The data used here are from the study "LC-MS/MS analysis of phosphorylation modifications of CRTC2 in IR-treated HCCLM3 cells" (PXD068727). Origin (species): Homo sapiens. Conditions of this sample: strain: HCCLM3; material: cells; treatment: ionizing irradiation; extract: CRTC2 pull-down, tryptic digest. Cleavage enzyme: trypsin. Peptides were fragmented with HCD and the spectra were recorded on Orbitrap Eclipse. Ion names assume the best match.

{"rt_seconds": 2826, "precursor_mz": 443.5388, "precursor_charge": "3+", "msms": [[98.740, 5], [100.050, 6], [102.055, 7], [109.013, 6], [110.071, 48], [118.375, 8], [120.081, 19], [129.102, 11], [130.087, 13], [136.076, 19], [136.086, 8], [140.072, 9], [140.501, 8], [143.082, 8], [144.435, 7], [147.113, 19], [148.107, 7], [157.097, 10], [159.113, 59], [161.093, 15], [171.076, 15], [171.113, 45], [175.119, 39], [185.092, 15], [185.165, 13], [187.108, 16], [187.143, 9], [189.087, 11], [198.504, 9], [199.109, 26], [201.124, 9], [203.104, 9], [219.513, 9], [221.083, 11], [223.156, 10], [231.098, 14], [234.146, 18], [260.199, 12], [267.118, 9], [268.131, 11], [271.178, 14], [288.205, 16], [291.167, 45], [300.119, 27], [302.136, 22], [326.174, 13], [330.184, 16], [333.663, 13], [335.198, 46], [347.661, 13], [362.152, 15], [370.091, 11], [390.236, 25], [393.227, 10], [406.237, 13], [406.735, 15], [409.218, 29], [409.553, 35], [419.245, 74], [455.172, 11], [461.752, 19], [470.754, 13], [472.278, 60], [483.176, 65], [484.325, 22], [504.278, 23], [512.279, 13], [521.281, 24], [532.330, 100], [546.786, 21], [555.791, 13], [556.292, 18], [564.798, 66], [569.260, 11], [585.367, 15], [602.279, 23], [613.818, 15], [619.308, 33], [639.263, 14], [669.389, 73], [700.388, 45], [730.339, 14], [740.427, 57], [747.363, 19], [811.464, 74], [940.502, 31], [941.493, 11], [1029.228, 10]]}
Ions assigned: imm(F) at 120.081, y1-H2O at 129.102, y1-NH3 at 130.087, y1 at 147.113, y4-NH3²⁺ at 187.108, y2 at 234.146, y3 at 291.167, b2 at 370.091, y4 at 390.236, b3 at 483.176, y5 at 504.278, y6-NH3 at 602.279, y6 at 619.308, b5 at 639.263, y8-NH3 at 730.339, y8 at 747.363
Putative IDs:
* C(cys)FIVGADNVGSK (prob. 0.85)
* something else (prob. 0.15)
Mods: cysteinylation on C1
Elemental formula: C55H89N15O19S2
Monoisotopic mass: 1327.5901 Da
Matched intensity: 19%
Cleavages seen: 10 of 11
Neutral mass: 1327.595 Da
Residues whose order the peaks leave open: C1-F2